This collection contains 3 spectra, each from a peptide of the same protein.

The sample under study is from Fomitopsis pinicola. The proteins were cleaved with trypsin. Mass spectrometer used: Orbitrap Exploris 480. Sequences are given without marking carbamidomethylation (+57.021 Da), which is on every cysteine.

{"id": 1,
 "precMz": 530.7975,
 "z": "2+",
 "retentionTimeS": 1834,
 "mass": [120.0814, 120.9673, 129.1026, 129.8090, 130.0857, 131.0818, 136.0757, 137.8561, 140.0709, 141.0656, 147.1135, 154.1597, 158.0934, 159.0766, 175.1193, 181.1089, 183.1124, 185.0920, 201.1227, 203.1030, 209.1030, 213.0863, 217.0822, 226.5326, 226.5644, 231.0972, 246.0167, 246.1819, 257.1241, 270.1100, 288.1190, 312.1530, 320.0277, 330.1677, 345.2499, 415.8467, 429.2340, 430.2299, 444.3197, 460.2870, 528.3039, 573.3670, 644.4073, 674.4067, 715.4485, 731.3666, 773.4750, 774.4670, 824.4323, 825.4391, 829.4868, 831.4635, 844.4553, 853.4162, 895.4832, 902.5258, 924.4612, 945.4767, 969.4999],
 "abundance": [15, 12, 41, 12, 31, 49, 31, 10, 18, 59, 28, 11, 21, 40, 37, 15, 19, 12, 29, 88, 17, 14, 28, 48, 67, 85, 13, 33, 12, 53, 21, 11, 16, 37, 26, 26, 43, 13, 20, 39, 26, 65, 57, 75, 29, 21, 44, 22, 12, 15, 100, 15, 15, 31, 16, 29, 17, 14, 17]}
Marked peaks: 147.1135 [y(1)+ +K], 246.1819 [y(2)+ +V], 345.2499 [y(3)+ +V], 444.3197 [y(4)+ +V], 573.3670 [y(5)+ +E], 674.4067 [y(6)+ +T], 773.4750 [y(7)+ +V], 902.5258 [y(8)+ +E], 159.0766 [b(2)+ +GT], 288.1190 [b(3)+ +E], 129.1026 [y(1)-H2O+], 130.0857 [y(1)-NH3+], 141.0656 [b(2)-H2O+], 270.1100 [b(3)-H2O+], 131.0818 [a(2)+], 330.1677 [internal-TEV], 429.2340 [internal-VTEV]
Call: GTEVTEVVVK (confidence 99%)

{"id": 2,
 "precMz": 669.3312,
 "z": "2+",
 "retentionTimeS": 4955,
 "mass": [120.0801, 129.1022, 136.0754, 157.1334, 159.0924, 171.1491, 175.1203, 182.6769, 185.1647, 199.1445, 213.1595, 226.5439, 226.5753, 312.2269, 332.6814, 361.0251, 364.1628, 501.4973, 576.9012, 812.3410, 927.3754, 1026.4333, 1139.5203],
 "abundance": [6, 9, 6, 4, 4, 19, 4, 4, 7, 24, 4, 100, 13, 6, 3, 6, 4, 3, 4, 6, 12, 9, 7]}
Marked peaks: 364.1628 [y(3)+ +CGK], 812.3410 [y(6)+ +FDW], 927.3754 [y(7)+ +D], 1026.4333 [y(8)+ +V], 1139.5203 [y(9)+ +L], 199.1445 [b(2)+ +VV], 312.2269 [b(3)+ +L], 129.1022 [y(1)-H2O+], 171.1491 [a(2)+], 120.0801 [immonium F], 159.0924 [immonium W]
Call: VVLVDFDWCGK (confidence 99%)

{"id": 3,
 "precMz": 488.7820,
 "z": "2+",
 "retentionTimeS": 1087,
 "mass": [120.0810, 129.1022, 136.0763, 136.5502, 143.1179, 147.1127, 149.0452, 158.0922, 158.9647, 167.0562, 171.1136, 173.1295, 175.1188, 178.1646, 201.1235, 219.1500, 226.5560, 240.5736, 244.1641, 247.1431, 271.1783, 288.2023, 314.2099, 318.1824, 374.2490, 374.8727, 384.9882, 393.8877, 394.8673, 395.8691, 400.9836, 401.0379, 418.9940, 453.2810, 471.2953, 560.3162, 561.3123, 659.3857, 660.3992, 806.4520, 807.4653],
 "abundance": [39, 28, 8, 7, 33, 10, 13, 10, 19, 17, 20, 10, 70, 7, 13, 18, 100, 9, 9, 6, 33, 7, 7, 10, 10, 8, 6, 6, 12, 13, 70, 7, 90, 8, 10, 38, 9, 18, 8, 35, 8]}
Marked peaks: 175.1188 [y(1)+ +R], 374.2490 [y(3)+ +AK], 560.3162 [y(5)+ +AD], 659.3857 [y(6)+ +V], 806.4520 [y(7)+ +F], 171.1136 [b(2)+ +AV], 318.1824 [b(3)+ +F], 158.0922 [y(1)-NH3+], 143.1179 [a(2)+], 120.0810 [immonium F]
Call: AVFVADAKR (confidence 98%)

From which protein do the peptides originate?
Protein kinase domain-containing protein (FOMPIDRAFT_1170595, S8DKX1, Fomitopsis schrenkii).

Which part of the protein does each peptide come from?
AVFVADAKR (370-378), GTEVTEVVVK (379-388), VVLVDFDWCGK (476-486).

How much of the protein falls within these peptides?
Coverage: 30 of 535 residues, 6%.